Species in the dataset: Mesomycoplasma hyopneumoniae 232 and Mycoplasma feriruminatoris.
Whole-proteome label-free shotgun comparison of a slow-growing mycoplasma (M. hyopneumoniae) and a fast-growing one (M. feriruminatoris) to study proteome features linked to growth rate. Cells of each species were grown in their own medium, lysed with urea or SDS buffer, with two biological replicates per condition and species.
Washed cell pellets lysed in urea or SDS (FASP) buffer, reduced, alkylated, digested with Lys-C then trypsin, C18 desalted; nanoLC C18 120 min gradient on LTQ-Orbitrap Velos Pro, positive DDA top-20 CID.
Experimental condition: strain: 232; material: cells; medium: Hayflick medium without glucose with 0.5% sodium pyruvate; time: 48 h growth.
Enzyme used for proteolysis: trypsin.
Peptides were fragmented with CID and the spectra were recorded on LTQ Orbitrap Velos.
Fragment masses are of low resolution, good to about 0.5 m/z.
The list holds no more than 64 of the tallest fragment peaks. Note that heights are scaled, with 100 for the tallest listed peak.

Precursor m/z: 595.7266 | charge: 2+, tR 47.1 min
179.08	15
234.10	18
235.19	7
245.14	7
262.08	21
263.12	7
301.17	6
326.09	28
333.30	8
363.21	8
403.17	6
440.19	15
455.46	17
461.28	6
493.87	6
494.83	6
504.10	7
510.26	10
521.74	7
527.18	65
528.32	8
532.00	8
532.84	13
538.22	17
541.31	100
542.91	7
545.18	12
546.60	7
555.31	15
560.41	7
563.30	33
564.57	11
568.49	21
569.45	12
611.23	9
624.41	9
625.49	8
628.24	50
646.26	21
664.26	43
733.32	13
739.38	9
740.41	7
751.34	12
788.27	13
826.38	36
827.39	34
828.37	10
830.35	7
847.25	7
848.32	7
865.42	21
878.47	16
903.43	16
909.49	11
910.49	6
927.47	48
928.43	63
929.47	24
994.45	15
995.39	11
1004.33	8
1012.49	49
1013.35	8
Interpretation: SVTDC(cam)TSNFC(cam) (0.99)
Mods: carbamidomethylation on C5 and carbamidomethylation on C10
Elemental formula: C46H71N13O20S2
Error: +0.6 ppm
Cleavages seen: 8 of 9
Protein: Serotransferrin (TF, Q29443)
Organism: Bos taurus
Neutral mass: 1189.439 Da
Specificity: one end was not made by the enzyme
Stretches of unproven order: S1-V2
Ion assignments: 527.18 y4; 628.24 y5; 1012.49 b9; 664.26 b6; 563.30 b5; 326.09 y2; 646.26 b6-H2O; 865.42 b8; 903.43 y7; 179.08 y1; 994.45 b9-H2O; 440.19 y3; 733.32 b7-H2O; 788.27 y6; 751.34 b7; 545.18 b5-H2O; 510.26 y4-NH3; 611.23 y5-NH3; 1004.33 y8; 1013.35 b9+i; 528.32 y4+i; 848.32 b8-NH3; 403.17 b4